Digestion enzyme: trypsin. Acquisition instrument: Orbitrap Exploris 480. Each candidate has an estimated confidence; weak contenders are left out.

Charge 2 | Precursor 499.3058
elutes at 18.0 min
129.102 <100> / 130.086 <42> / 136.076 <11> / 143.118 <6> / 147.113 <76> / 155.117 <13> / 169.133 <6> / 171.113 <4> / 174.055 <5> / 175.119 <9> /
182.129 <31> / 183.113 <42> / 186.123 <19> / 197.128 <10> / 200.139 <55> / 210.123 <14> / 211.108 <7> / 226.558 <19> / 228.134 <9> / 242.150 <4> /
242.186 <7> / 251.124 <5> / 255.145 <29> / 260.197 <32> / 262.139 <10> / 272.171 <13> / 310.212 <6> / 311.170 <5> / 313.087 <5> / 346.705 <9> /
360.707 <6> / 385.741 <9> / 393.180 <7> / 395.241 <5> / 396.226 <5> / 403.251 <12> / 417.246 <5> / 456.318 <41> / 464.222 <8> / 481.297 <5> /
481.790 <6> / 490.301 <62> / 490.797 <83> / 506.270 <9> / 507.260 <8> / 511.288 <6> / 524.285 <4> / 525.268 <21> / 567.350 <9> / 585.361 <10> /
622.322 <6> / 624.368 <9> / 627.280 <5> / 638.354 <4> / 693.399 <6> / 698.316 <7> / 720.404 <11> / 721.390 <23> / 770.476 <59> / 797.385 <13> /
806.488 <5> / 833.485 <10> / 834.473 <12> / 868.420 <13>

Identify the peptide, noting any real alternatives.
QVGKEPVLK (confidence 99%)

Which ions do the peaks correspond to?
129.102: y1-H2O
130.086: y1-NH3
147.113: y1
169.133: int PV-CO
186.123: int GK
197.128: int PV
200.139: a2
210.123: b2-H2O
211.108: b2-NH3
228.134: b2
242.186: y2-H2O
260.197: y2
310.212: int PVL
311.170: b6-H2O++
360.707: b7-H2O++
385.741: y7++
395.241: b4-H2O
396.226: b4-NH3
417.246: b8-H2O++
456.318: y4
490.301: prec-H2O++
490.797: prec-NH3++
524.285: b5-H2O
525.268: b5-NH3
567.350: y5-H2O
585.361: y5
622.322: b6-NH3
720.404: b7-H2O
721.390: b7-NH3
770.476: y7
833.485: b8-H2O
834.473: b8-NH3

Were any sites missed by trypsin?
After K4; 1 in total.